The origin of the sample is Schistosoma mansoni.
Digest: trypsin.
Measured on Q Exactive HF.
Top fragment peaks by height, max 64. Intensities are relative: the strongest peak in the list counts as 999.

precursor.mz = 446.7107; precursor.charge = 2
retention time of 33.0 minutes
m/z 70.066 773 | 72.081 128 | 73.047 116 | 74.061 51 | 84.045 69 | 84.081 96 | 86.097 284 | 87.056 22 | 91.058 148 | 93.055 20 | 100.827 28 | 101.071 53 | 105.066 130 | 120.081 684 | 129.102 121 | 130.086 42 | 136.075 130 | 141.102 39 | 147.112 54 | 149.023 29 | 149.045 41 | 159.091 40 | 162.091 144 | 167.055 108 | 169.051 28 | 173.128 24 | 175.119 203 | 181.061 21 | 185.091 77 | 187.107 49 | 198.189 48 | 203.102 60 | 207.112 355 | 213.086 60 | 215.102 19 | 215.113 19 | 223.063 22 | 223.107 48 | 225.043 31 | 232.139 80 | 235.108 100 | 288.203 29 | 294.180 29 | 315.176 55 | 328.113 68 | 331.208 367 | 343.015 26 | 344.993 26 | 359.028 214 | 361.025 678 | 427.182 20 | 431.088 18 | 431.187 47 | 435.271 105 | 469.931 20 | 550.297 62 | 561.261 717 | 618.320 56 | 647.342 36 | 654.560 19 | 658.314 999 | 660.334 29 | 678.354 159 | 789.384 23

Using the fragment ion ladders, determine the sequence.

The precursor at m/z 446.7107 with charge 2+ has a neutral mass of 891.407 Da.

From a start of water plus a proton (19.018), the y ions read from the C-terminal end:
y1 175.119: +156.101 = R
y2 232.139: +57.020 = G
y3 331.208: +99.069 = V
y5 561.261: +230.053 = maybe D + D
y6 658.314: +97.053 = P
How far from the last y ion to MH+? 234.10 = a gap that could be A + Y, or F + S, or H + P

These singly charged ions give only part of the sequence: <234.10>P<230.053>VGR.

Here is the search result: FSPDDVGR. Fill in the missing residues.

- FS: calculated 234.100, observed 234.10
- DD: calculated 230.054, observed 230.053
Peptide mass: 891.409 Da (calculated).

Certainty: firm, 98%
Ion assignments:
70.066,immonium P
72.081,immonium V
120.081,immonium F
175.119,y1
185.091,internal SP
187.107,internal DV-28
207.112,a2
213.086,internal PD
215.102,internal DV
215.113,y2-17
232.139,y2
235.108,b2
328.113,internal PDD
331.208,y3
427.182,internal PDDV
561.261,y5
658.314,y6